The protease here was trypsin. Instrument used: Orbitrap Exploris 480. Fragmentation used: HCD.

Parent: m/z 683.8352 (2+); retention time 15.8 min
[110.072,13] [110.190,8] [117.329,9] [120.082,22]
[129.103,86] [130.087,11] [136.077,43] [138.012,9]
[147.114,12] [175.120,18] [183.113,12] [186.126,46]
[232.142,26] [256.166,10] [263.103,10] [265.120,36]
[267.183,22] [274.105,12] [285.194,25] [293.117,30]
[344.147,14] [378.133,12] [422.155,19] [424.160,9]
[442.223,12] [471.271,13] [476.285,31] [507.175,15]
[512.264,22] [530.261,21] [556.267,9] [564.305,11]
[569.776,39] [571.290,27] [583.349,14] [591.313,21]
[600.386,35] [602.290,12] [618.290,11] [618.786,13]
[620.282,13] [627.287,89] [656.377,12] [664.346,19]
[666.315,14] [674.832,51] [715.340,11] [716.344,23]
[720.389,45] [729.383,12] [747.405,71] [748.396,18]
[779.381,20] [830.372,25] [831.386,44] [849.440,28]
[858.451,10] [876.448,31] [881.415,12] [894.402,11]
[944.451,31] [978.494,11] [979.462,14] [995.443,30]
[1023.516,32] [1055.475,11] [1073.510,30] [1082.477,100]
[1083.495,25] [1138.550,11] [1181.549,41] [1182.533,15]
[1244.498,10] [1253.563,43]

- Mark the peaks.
  imm. F (120.082); y1 (175.120); b2 (186.126); y2 (232.142); b3-H2O (267.183); b3 (285.194); y6 (664.346); precursor-H2O 2+ (674.832); y7 (779.381); y8 (894.402); y9 (995.443); y10 (1082.477); y11 (1181.549)

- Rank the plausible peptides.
  GKVSTDDAFVDGR - 0.99

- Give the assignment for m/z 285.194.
  m/z 285.194 = b3; the first 3 residues (GKV), charge 1+.

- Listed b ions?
  b2 and b3.

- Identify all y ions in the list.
  y1, y2, y6, y7, y8, y9, y10 and y11.

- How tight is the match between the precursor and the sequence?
  Theoretical m/z 683.8335; mass error +2.5 ppm.